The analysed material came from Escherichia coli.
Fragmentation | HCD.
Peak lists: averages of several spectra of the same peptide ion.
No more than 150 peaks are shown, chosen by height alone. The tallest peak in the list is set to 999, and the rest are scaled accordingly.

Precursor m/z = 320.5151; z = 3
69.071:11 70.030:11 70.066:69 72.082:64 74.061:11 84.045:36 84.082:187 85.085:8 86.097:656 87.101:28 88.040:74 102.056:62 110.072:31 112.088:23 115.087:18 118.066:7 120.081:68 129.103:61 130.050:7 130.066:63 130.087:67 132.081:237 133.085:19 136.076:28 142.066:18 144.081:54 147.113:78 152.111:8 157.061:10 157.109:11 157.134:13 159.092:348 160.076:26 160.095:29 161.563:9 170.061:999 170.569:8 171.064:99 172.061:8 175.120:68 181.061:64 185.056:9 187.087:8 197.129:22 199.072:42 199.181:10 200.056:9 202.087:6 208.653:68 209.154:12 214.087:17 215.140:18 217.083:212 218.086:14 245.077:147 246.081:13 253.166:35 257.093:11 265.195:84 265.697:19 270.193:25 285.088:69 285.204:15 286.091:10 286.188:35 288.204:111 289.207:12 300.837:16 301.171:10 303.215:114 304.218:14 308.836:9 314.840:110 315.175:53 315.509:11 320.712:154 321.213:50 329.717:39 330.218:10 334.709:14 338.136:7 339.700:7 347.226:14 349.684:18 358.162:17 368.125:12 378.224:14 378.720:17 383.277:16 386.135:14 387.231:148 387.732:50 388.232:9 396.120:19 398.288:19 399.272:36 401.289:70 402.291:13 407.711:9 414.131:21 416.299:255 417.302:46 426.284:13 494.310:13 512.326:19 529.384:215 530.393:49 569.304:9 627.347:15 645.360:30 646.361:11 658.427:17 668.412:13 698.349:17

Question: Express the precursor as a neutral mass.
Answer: 958.523 Da. Working: subtract the proton mass 1.00728 from the m/z, then multiply by 3.

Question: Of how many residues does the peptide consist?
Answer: Residue count: 7.

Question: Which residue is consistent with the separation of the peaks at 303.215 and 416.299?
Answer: It works out to 113.084, which fits leucine or isoleucine (L/I) (residue mass 113.084).

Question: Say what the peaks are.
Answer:
147.113 y_1 +K
74.061 y_1++
303.215 y_2 +R
152.111 y_2++
416.299 y_3 +L
208.653 y_3++
529.384 y_4 +L
265.195 y_4++
658.427 y_5 +E
329.717 y_5++
387.231 y_6++ +D
129.103 y_1-H2O
130.087 y_1-NH3
285.204 y_2-H2O
286.188 y_2-NH3
398.288 y_3-H2O
399.272 y_3-NH3
378.224 y_6-H2O++
378.720 y_6-NH3++
314.840 precursor-NH3+++
217.083 int DE-CO
245.077 int DE
270.193 int LR
358.162 int DEL
383.277 int LLR
512.326 int ELLR
84.045 imm. E-H2O
84.082 imm. K-NH3
86.097 imm. L/I
88.040 imm. D
102.056 imm. E
112.088 imm. R-NH3
159.092 imm. W
85.085 imm. K-NH3 isotope
87.101 imm. L/I isotope
160.095 imm. W isotope
209.154 y_3++ isotope
218.086 int DE-CO isotope
246.081 int DE isotope
265.697 y_4++ isotope
304.218 y_2 isotope
315.175 precursor-NH3+++ isotope
315.509 precursor-NH3+++ 2nd isotope
330.218 y_5++ isotope
387.732 y_6++ isotope
388.232 y_6++ 2nd isotope
417.302 y_3 isotope
530.393 y_4 isotope

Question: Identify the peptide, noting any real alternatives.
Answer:
#1 WDELLRK, probability 0.99

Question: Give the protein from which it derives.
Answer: Pyruvate dehydrogenase E1 component (aceE, P0AFG8), residues 299 to 305.

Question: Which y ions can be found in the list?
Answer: y1, y2, y3, y4, y5 and y6.

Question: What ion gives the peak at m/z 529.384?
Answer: m/z 529.384 is y_4: the last 4 residues (LLRK), charge 1+.